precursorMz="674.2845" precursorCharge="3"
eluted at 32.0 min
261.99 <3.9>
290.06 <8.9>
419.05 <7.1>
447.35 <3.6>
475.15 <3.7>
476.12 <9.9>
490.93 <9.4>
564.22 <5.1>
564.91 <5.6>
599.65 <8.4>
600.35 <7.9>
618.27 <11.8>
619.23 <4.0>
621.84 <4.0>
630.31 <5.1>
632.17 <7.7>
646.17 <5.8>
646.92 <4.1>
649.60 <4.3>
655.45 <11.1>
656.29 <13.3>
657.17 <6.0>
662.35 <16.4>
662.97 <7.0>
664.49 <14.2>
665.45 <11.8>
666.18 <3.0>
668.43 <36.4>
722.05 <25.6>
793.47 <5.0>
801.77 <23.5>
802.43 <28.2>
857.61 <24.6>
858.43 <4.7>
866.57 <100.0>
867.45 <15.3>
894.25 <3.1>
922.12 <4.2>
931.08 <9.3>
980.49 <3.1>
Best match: C[+57.0215]EEC[+57.0215]DEAFSFKSNLER
ID confidence: firm
Modified residues: carbamidomethylation on C1 and carbamidomethylation on C4
Elemental formula: C83H125N23O32S2
Monoisotopic mass: 2019.8302 Da
Share of listed intensity explained: 65%
Bond coverage: 10 of 15
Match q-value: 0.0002
Measured neutral mass: 2019.832 Da
Explained peaks: 618.27 is y5 | 447.35 is y7++ | 980.49 is y8 | 490.93 is y8++ | 564.22 is y9++ | 599.65 is y10++ | 664.49 is y11++ | 722.05 is y12++ | 801.77 is y13++ | 866.57 is y14++ | 931.08 is y15++ | 290.06 is b2 | 419.05 is b3 | 894.25 is b7 | 655.45 is y11-H2O++ | 857.61 is y14-H2O++ | 261.99 is a2 | 666.18 is a5 | 668.43 is prec-H2O+++ | 619.23 is y5 isotope

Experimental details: The sample: run type: standard; material: synthetic tryptic peptide pool. Acquisition details: instrument Orbitrap Fusion ETD, fragmentation CID. MS2 resolution: low (0.5 m/z tolerance). Sample: chemically synthesised peptides.